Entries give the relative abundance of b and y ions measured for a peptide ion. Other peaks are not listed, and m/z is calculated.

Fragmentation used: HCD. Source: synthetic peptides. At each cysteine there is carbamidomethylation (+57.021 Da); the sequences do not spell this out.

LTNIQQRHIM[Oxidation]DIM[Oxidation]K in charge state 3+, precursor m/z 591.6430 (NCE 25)
147.113	34	y1
215.139	35	b2
294.148	8	y2
329.182	14	b3
407.232	17	y3
427.746	18	b7++
442.266	8	b4
496.275	18	b8++
552.817	7	b9++
602.302	12	y9++
666.332	46	y10++
683.848	66	b11++
722.874	25	y11++
740.390	25	b12++
779.895	100	y12++
813.908	31	b13++
830.419	49	y13++

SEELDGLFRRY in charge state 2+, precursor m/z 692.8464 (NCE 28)
182.081	9	y1
217.082	6	b2
338.182	2	y2
346.124	8	b3
406.232	100	y6++
459.209	1	b4
463.746	1	y7++
520.288	7	y8++
574.235	3	b5
584.809	15	y9++
602.309	9	b10++
649.330	1	y10++
811.457	4	y6
1047.510	1	b9

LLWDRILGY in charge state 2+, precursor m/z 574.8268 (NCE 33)
182.081	16	y1
227.175	17	b2
239.103	20	y2
342.695	2	b5++
352.187	2	y3
399.237	1	b6++
413.255	1	b3
455.779	1	b7++
461.743	3	y7++
465.271	1	y4
484.290	1	b8++
518.285	1	y8++
528.282	1	b4
621.372	8	y5
684.383	14	b5
736.399	20	y6
797.467	10	b6
910.551	13	b7
922.478	100	y7
967.572	6	b8
1035.562	12	y8

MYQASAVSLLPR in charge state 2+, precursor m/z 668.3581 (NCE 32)
175.119	6	y1
272.172	27	y2
295.111	18	b2
385.256	15	y3
423.170	30	b3
494.207	8	b4
498.340	9	y4
581.239	1	b5
585.372	52	y5
652.276	2	b6
684.440	38	y6
751.344	2	b7
755.477	38	y7
842.509	84	y8
913.547	100	y9
1041.605	47	y10
1204.668	5	y11

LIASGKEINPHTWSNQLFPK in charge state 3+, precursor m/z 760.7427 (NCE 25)
147.113	29	y1
227.175	57	b2
244.166	100	y2
298.213	15	b3
391.234	22	y3
580.825	22	b11++
629.322	16	y10++
631.349	19	b12++
677.849	18	y11++
791.412	16	y13++
888.955	17	b16++
926.531	16	b9
945.497	25	b17++
948.492	21	y16++
992.008	27	y17++
1019.031	51	b18++
1019.531	67	y8
1027.526	81	y18++
1120.579	21	y9

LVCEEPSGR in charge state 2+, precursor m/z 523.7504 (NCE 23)
175.119	1	y1
213.160	33	b2
319.172	2	y3
373.190	14	b3
416.225	24	y4
417.674	100	y7++
467.208	13	y8++
502.233	5	b4
545.268	12	y5
631.276	10	b5
674.310	21	y6
834.341	69	y7
933.409	2	y8

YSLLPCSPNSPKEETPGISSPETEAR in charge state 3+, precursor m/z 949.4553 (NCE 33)
175.119	13	y1
246.156	13	y2
251.103	33	b2
351.674	5	y6++
364.187	31	b3
476.246	8	y4
477.271	5	b4
572.286	10	y11++
605.289	3	y5
702.342	28	y6
789.374	16	y7
864.426	11	y16++
876.406	39	y8
989.490	4	y9
1013.490	22	y19++
1046.511	10	y10
1057.006	18	y20++
1137.021	9	y21++
1143.564	65	y11
1185.547	100	y22++
1186.060	99	b22++
1242.090	5	y23++
1244.612	15	y12
1373.654	8	y13
1502.697	7	y14
1727.845	9	y16

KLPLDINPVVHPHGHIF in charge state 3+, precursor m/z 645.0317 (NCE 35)
166.086	23	y1
242.186	53	b2
279.170	31	y2
305.658	2	y5++
339.239	2	b3
340.721	1	b6++
397.742	5	b7++
416.229	16	y3
422.714	7	y7++
452.323	2	b4
472.248	14	y8++
473.251	24	y4
521.783	2	y9++
567.350	9	b5
570.309	31	y10++
610.310	26	y5
613.866	1	b11++
627.331	12	y11++
683.873	3	y12++
707.362	100	y6
741.386	13	y13++
759.433	4	b14++
794.477	22	b7
797.928	6	y14++
827.962	8	b15++
844.421	17	y7
846.454	17	y15++
902.996	3	y16++
943.490	16	y8
990.598	3	b9
1042.558	5	y9
1089.667	3	b10
1139.611	18	y10